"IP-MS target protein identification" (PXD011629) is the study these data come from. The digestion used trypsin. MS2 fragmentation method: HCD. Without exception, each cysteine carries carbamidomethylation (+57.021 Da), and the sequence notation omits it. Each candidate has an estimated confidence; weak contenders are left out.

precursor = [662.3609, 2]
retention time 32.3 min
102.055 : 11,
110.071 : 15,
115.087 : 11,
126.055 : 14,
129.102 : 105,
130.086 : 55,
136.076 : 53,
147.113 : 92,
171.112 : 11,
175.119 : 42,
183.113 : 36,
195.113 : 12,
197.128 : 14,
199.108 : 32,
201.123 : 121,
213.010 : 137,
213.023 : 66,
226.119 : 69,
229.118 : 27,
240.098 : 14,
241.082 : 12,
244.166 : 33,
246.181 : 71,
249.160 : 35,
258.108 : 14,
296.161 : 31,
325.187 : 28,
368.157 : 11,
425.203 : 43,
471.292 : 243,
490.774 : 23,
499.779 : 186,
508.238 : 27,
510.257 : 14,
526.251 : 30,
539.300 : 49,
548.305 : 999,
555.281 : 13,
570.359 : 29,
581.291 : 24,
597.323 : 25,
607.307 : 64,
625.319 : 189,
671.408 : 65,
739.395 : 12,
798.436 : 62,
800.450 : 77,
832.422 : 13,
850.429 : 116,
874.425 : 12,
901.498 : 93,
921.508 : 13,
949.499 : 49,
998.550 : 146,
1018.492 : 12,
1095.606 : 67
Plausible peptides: {"EVPPTETVPQVK": "99%"}
Modified residues: none | Elemental formula: C59H98N14O20 | Theoretical neutral mass: 1322.7082 Da | Share of listed intensity explained: 75% | Cleavages seen: 9 of 11 | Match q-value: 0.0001 | Protein match: REST corepressor 1 (RCOR1, Q9UKL0) | Location: 286-297 | Precursor neutral mass: 1322.707 Da | Residues the ladder does not order: E1-V2, P9-Q10
Annotation: y10^2 = 548.305 | y4 = 471.292 | int. PPTETV = 625.319 | y9^2 = 499.779 | y9 = 998.550 | a2 = 201.123 | y1-18 = 129.102 | y8 = 901.498 | y1 = 147.113 | y7 = 800.450 | y2 = 246.181 | int. PQ = 226.119 | y10 = 1095.606 | y6 = 671.408 | y1-17 = 130.086 | y10-18^2 = 539.300 | int. PPTE = 425.203 | int. PT = 199.108 | int. PPT = 296.161 | int. PPTET = 526.251 | y5 = 570.359 | int. VPQ = 325.187 | b2 = 229.118 | y9-18^2 = 490.774 | int. VP = 197.128 | int. PP = 195.113 | int. PT-28 = 171.112 | a1 = 102.055